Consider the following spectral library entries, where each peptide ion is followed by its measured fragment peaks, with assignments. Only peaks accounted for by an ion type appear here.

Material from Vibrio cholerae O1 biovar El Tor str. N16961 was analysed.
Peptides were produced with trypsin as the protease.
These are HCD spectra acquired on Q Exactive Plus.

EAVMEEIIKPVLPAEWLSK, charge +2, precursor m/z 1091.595
Mz: 147.11 intensity: 7 ann: y1
Mz: 159.09 intensity: 19 ann: immonium W
Mz: 201.09 intensity: 13 ann: b2
Mz: 216.13 intensity: 4 ann: y2-H2O
Mz: 234.14 intensity: 23 ann: y2
Mz: 259.09 intensity: 5 ann: int. EE
Mz: 261.09 intensity: 10 ann: int. ME
Mz: 282.14 intensity: 5 ann: b3-H2O
Mz: 298.14 intensity: 12 ann: int. PAE
Mz: 300.15 intensity: 22 ann: b3
Mz: 310.21 intensity: 4 ann: int. PVL
Mz: 347.23 intensity: 14 ann: y3
Mz: 372.18 intensity: 7 ann: int. EEI
Mz: 390.13 intensity: 20 ann: int. MEE
Mz: 413.18 intensity: 5 ann: b4-H2O
Mz: 431.19 intensity: 9 ann: b4
Mz: 438.31 intensity: 5 ann: int. IKPV
Mz: 484.22 intensity: 9 ann: int. PAEW
Mz: 489.20 intensity: 6 ann: int. VMEE
Mz: 503.21 intensity: 12 ann: int. MEEI
Mz: 533.31 intensity: 21 ann: y4
Mz: 560.24 intensity: 17 ann: b5
Mz: 597.30 intensity: 10 ann: int. PAEWL
Mz: 607.34 intensity: 7 ann: int. PVLPAE
Mz: 661.28 intensity: 6 ann: a6
Mz: 662.35 intensity: 6 ann: y5
Mz: 684.33 intensity: 4 ann: int. PAEWLS
Mz: 689.28 intensity: 50 ann: b6
Mz: 774.37 intensity: 9 ann: a7
Mz: 784.35 intensity: 8 ann: b7-H2O
Mz: 802.36 intensity: 43 ann: b7
Mz: 830.44 intensity: 51 ann: y7
Mz: 915.45 intensity: 15 ann: b8
Mz: 942.02 intensity: 5 ann: y16 2+
Mz: 943.52 intensity: 13 ann: y8
Mz: 1082.59 intensity: 8 ann: precursor-H2O 2+
Mz: 1121.64 intensity: 6 ann: y10-H2O
Mz: 1139.64 intensity: 100 ann: y10
Mz: 1267.74 intensity: 40 ann: y11
Mz: 1352.74 intensity: 11 ann: b12
Mz: 1380.82 intensity: 25 ann: y12
Mz: 1493.90 intensity: 8 ann: y13
Mz: 1622.95 intensity: 5 ann: y14
Mz: 1649.88 intensity: 7 ann: b15
Probability: 0.99

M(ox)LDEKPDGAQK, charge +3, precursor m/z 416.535
Mz: 101.07 intensity: 8 ann: immonium Q
Mz: 102.05 intensity: 11 ann: immonium E
Mz: 104.05 intensity: 6 ann: immonium M
Mz: 129.10 intensity: 100 ann: y1-H2O
Mz: 130.09 intensity: 32 ann: y1-NH3
Mz: 147.11 intensity: 39 ann: y1
Mz: 233.13 intensity: 16 ann: a2
Mz: 258.14 intensity: 4 ann: y2-NH3
Mz: 261.12 intensity: 3 ann: b2
Mz: 270.11 intensity: 3 ann: int. PDG
Mz: 395.20 intensity: 3 ann: precursor-CH4SO 3+
Mz: 403.23 intensity: 12 ann: y4
Mz: 494.24 intensity: 3 ann: y9 2+
Mz: 500.24 intensity: 7 ann: y5-H2O
Mz: 518.25 intensity: 8 ann: y5
Mz: 615.31 intensity: 50 ann: y6
Probability: 0.99

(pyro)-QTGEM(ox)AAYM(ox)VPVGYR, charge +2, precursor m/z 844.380
Mz: 136.07 intensity: 5 ann: immonium Y
Mz: 175.12 intensity: 10 ann: y1
Mz: 187.07 intensity: 14 ann: int. GE
Mz: 197.13 intensity: 3 ann: int. VP
Mz: 219.08 intensity: 5 ann: int. M(ox)A
Mz: 277.08 intensity: 5 ann: int. EM(ox)
Mz: 316.09 intensity: 4 ann: int. GEM(ox)-H2O
Mz: 334.10 intensity: 14 ann: int. GEM(ox)
Mz: 338.18 intensity: 3 ann: y2
Mz: 381.14 intensity: 4 ann: b4-H2O
Mz: 395.20 intensity: 18 ann: y3
Mz: 399.15 intensity: 17 ann: b4
Mz: 405.14 intensity: 3 ann: int. GEM(ox)A
Mz: 494.27 intensity: 3 ann: y4
Mz: 528.17 intensity: 31 ann: b5-H2O
Mz: 546.18 intensity: 47 ann: b5
Mz: 553.22 intensity: 10 ann: b6-CH4SO
Mz: 574.30 intensity: 6 ann: y5-NH3
Mz: 591.32 intensity: 100 ann: y5
Mz: 599.21 intensity: 13 ann: b6-H2O
Mz: 617.22 intensity: 35 ann: b6
Mz: 624.26 intensity: 7 ann: b7-CH4SO
Mz: 670.24 intensity: 7 ann: b7-H2O
Mz: 688.26 intensity: 32 ann: b7
Mz: 690.39 intensity: 22 ann: y6
Mz: 773.43 intensity: 12 ann: y7-CH4SO
Mz: 812.37 intensity: 4 ann: precursor-CH4SO 2+
Mz: 837.42 intensity: 25 ann: y7
Mz: 851.32 intensity: 12 ann: b8
Mz: 936.49 intensity: 30 ann: y8-CH4SO
Mz: 998.35 intensity: 4 ann: b9
Mz: 1000.49 intensity: 48 ann: y8
Mz: 1007.52 intensity: 23 ann: y9-CH4SO
Mz: 1071.52 intensity: 34 ann: y9
Mz: 1078.56 intensity: 18 ann: y10-CH4SO
Mz: 1142.56 intensity: 21 ann: y10
Probability: 0.99

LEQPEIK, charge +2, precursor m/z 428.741
Mz: 101.07 intensity: 31 ann: immonium Q
Mz: 102.05 intensity: 22 ann: immonium E
Mz: 129.10 intensity: 40 ann: y1-H2O
Mz: 130.09 intensity: 15 ann: y1-NH3
Mz: 147.11 intensity: 30 ann: y1
Mz: 199.11 intensity: 4 ann: int. PE-CO
Mz: 209.09 intensity: 4 ann: int. PE-H2O
Mz: 215.14 intensity: 87 ann: a2
Mz: 226.12 intensity: 7 ann: int. QP
Mz: 227.10 intensity: 37 ann: int. PE
Mz: 240.10 intensity: 12 ann: int. EQ-H2O
Mz: 242.19 intensity: 8 ann: y2-H2O
Mz: 243.13 intensity: 38 ann: b2
Mz: 258.11 intensity: 4 ann: int. EQ
Mz: 260.20 intensity: 45 ann: y2
Mz: 298.67 intensity: 4 ann: y5-H2O 2+
Mz: 340.18 intensity: 21 ann: int. PEI
Mz: 371.19 intensity: 8 ann: b3
Mz: 371.23 intensity: 14 ann: y3-H2O
Mz: 389.24 intensity: 8 ann: y3
Mz: 468.24 intensity: 4 ann: b4
Mz: 484.20 intensity: 3 ann: int. EQPE
Mz: 486.29 intensity: 100 ann: y4
Mz: 596.34 intensity: 61 ann: y5-H2O
Mz: 597.32 intensity: 75 ann: y5-NH3
Mz: 614.35 intensity: 13 ann: y5
Mz: 743.39 intensity: 46 ann: y6
Probability: 0.99

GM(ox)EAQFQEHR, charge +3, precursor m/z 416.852
Mz: 101.07 intensity: 23 ann: immonium Q
Mz: 102.05 intensity: 30 ann: immonium E
Mz: 110.07 intensity: 32 ann: immonium H
Mz: 112.09 intensity: 7 ann: immonium R-NH3
Mz: 120.08 intensity: 100 ann: immonium F
Mz: 141.07 intensity: 24 ann: b2-CH4SO
Mz: 175.12 intensity: 76 ann: y1
Mz: 205.06 intensity: 13 ann: b2
Mz: 312.18 intensity: 36 ann: y2
Mz: 341.15 intensity: 8 ann: b4-CH4SO
Mz: 413.70 intensity: 9 ann: y6-H2O 2+
Mz: 414.19 intensity: 12 ann: y6-NH3 2+
Mz: 423.21 intensity: 7 ann: y3-H2O
Mz: 441.22 intensity: 34 ann: y3
Mz: 469.20 intensity: 12 ann: b5-CH4SO
Mz: 552.25 intensity: 15 ann: y4-NH3
Mz: 569.28 intensity: 31 ann: y4
Mz: 716.35 intensity: 37 ann: y5
Mz: 844.40 intensity: 9 ann: y6
Probability: 0.99